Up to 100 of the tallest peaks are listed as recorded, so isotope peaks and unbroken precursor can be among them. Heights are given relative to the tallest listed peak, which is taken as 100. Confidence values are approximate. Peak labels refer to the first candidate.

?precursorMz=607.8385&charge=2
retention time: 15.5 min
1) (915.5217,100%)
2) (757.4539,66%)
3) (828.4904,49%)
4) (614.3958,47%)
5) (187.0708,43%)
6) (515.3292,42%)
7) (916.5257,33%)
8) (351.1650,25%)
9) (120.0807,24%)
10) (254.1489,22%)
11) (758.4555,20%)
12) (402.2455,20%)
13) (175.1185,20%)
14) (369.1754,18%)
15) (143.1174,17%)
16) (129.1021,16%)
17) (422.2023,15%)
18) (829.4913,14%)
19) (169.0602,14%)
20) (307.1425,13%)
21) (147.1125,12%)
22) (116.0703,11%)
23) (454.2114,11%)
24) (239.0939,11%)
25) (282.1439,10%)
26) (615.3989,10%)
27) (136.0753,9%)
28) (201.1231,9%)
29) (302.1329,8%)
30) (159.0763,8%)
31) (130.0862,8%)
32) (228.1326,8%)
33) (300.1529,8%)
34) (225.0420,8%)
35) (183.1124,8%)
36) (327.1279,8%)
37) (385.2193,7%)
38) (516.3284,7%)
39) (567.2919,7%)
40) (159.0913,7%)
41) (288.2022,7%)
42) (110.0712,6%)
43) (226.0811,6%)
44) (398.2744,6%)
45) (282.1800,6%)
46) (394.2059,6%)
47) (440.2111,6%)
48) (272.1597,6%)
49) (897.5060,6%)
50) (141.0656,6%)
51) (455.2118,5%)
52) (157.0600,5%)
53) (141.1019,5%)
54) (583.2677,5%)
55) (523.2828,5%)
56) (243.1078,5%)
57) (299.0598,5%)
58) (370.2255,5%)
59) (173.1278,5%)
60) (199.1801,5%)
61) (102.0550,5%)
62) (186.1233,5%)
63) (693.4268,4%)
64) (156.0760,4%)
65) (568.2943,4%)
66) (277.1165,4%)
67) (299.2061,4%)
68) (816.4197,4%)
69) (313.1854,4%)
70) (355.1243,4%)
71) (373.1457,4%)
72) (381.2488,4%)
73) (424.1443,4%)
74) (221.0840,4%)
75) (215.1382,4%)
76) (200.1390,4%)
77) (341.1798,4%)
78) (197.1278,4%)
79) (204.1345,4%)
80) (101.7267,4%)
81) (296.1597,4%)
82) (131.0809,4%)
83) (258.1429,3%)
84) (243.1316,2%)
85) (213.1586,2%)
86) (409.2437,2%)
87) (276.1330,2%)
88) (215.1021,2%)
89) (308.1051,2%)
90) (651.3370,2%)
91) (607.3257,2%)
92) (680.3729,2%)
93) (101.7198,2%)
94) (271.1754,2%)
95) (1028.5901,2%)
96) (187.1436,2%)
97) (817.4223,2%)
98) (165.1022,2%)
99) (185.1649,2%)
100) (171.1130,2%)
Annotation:
y1: 175.1185
y2: 288.2022
y3: 402.2455
y4: 515.3292
y5: 614.3958
y6: 757.4539
y7: 828.4904
y8: 915.5217
b2: 187.0708
b3: 300.1529
y2-NH3: 271.1754
y3-NH3: 385.2193
y6-H2O++: 370.2255
y8-H2O: 897.5060
b2-H2O: 169.0602
b3-H2O: 282.1439
b4-H2O: 369.1754
b5-H2O: 440.2111
b6-H2O: 583.2677
a1: 102.0550
a2: 159.0763
a3: 272.1597
int(GI-CO): 143.1174
int(GI): 171.1130
int(IS-CO): 173.1278
int(IS-H2O): 183.1124
int(VI-CO): 185.1649
int(IN-CO): 200.1390
int(IS): 201.1231
int(VI): 213.1586
int(AE(+14.02)): 215.1021
int(E(+14.02)V-CO): 215.1382
int(IN): 228.1326
int(E(+14.02)V): 243.1316
int(GIS): 258.1429
int(SAE(+14.02)): 302.1329
y4 isotope: 516.3284
y5 isotope: 615.3989
y6 isotope: 758.4555
y7 isotope: 829.4913
y8 isotope: 916.5257
Putative peptide: EGISAE(+14.02)VINLR, 90%
PTMs: methylation on E6 | Calculated mass: 1213.6667 Da | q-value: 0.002 | From protein: Pyruvate dehydrogenase E1 component subunit beta, mitochondrial (pdhB, Q86HX0) | Residues: 255-265 | Protein's organism: Dictyostelium discoideum

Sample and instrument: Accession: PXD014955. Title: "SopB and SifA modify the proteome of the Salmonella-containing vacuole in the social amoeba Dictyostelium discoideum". The study's record names Dictyostelium discoideum and Salmonella enterica subsp. enterica serovar Typhimurium str. 14028S. Conditions of this sample: fraction: gel slice 7. enzyme=trypsin. The mass spectrometer used was Q Exactive, with HCD as the fragmentation method.